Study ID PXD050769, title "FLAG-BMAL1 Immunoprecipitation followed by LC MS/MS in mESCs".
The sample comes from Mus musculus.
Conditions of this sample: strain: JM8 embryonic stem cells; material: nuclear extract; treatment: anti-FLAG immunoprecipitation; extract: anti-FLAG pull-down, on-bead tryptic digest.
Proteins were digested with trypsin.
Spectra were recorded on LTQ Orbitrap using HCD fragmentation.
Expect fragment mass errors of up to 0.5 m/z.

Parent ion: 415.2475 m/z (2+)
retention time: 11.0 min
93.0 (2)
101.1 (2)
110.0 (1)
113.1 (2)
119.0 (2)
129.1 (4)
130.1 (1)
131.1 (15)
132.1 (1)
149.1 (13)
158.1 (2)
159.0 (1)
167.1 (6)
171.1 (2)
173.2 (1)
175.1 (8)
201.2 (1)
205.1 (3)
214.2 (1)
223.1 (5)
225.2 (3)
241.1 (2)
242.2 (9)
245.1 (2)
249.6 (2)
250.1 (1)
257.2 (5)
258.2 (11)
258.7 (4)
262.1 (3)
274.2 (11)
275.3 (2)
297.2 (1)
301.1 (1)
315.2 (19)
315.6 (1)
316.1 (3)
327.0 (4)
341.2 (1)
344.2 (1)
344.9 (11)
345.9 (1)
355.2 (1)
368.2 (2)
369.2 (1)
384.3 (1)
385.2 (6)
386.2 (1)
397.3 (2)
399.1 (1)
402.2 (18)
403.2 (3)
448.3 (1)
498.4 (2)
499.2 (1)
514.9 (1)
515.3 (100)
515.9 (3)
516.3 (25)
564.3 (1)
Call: no peptide assigned
Neutral mass: 828.480 Da